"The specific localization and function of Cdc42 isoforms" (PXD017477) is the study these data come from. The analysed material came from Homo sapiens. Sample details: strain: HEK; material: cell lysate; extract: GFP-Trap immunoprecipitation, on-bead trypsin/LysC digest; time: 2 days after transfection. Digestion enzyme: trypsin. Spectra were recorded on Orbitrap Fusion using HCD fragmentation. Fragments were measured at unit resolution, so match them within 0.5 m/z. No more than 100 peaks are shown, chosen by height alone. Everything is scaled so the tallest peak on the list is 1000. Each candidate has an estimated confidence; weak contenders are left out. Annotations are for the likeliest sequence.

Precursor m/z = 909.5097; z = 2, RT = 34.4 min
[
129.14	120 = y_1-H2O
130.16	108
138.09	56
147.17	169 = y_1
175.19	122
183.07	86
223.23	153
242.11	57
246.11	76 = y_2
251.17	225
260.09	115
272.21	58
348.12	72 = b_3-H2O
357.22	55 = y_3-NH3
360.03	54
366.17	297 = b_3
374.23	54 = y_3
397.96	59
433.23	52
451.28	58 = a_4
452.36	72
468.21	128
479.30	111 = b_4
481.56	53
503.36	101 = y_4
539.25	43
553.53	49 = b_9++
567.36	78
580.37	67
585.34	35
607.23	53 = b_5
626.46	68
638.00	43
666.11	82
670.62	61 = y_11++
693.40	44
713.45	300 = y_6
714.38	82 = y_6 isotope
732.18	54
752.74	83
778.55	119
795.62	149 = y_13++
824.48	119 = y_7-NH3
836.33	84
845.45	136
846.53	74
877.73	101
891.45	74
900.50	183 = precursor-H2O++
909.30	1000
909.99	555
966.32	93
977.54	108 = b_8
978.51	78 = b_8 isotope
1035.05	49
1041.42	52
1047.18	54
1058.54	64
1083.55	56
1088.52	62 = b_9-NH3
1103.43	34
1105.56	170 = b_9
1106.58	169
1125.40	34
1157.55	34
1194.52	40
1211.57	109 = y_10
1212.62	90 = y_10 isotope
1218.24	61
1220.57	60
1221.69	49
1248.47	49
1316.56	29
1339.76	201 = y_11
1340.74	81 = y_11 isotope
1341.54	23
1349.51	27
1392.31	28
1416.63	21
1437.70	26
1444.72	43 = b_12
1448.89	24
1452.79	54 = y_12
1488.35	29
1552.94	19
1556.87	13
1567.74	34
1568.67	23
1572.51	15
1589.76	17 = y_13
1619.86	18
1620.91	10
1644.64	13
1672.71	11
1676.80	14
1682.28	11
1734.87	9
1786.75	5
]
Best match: IDHLKEQLQPLEQVK
Confidence: 99%
Other possibilities: nothing close
Elemental formula: C81H136N22O25
Theoretical neutral mass: 1817.0047 Da
Matched intensity: 36%
Bonds covered: 10 of 14
From protein: Calcium uniporter regulatory subunit MCUb, mitochondrial (MCUB, Q9NWR8)
Location: 192-206
Residues the ladder does not order: I1-D2, E6-L8, P10-L11